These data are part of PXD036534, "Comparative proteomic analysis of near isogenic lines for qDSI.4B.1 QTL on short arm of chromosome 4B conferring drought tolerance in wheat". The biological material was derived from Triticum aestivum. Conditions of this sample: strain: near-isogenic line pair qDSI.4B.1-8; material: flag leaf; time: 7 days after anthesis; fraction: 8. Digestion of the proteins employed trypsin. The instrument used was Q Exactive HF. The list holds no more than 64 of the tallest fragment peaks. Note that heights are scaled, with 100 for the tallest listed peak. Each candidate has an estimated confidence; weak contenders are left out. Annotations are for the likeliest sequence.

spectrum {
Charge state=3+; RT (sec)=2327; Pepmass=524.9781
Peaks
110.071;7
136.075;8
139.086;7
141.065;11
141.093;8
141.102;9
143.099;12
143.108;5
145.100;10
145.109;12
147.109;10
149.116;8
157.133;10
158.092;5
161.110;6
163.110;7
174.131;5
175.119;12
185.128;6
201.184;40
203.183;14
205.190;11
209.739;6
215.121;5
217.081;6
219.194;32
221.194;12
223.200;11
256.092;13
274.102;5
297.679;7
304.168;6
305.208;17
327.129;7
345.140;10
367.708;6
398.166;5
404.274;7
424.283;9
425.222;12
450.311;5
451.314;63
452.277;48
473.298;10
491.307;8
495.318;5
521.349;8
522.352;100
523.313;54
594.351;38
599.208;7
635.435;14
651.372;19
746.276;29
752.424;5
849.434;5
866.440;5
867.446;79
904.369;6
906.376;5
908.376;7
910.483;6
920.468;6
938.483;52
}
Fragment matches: {"157.133": "int AI-28", "185.128": "int AI", "217.081": "int TD", "256.092": "int GTD-18", "274.102": "int GTD", "305.208": "whole tag", "345.140": "int AGTD", "424.283": "a1", "451.314": "y1", "452.277": "b1", "495.318": "a2", "522.352": "y2", "523.313": "b2", "594.351": "b3", "635.435": "y3", "651.372": "b4", "752.424": "b5", "849.434": "b6-18", "867.446": "b6", "910.483": "a7", "920.468": "b7-18", "938.483": "b7"}
ID: [iTRAQ8plex]-FAAGTDAIAK[iTRAQ8plex] - almost certain
Chemical formula: C57[13C]14H117N17[15N]2O20 | Precursor mass error: -0.5 ppm | Matched intensity: 58% | Cleavages seen: 9 of 9 | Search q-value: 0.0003 | Precursor neutral mass: 1571.912 Da | Stretches of unproven order: none